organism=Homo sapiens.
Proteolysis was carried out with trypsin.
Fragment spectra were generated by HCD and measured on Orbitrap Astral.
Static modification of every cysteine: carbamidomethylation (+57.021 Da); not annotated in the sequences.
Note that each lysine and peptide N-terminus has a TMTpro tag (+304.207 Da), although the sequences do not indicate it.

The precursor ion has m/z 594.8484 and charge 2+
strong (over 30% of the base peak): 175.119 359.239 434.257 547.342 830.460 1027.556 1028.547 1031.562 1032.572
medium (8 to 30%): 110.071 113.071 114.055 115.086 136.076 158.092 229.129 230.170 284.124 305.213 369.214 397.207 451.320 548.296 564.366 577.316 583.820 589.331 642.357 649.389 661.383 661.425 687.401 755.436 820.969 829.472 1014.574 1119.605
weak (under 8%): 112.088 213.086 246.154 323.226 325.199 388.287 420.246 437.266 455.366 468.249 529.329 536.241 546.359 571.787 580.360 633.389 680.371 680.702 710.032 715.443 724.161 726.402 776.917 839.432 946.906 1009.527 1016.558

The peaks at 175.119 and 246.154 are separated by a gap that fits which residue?
They sit 71.035 apart, and that matches alanine (A) (residue mass 71.037).

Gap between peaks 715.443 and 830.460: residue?
A gap of 115.017 fits aspartate (D), residue mass 115.027.

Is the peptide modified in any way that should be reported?
No, there is none to report.

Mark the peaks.
175.119 (y(1) +R); 246.154 (y(2) +A); 359.239 (y(3) +L); 642.357 (y(6) +PAD); 755.436 (y(7) +L); 434.257 (b(1) +E); 547.342 (b(2) +L); 715.443 (b(4) +PA); 830.460 (b(5) +D); 1014.574 (b(7) +LA); 158.092 (y(1)-NH3); 229.129 (y(2)-NH3); 369.214 (y(7)-H2O++); 529.329 (b(2)-H2O); 284.124 (int PAD); 397.207 (int LPAD); 112.088 (immonium R-NH3); 305.213 (intact tag)

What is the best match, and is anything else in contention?
  ELPADLAR [0.99]

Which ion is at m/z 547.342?
Peak m/z 547.342 -> b(2): the first 2 residues (EL), charge 1+.

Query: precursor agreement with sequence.
Referenced to the computed m/z of 594.8490, the error is -1.0 ppm.

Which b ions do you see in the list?
b1, b2, b4, b5 and b7.

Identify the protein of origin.
Leucine-rich repeat-containing protein 47 (LRRC47, Q8N1G4), residues 143 to 150.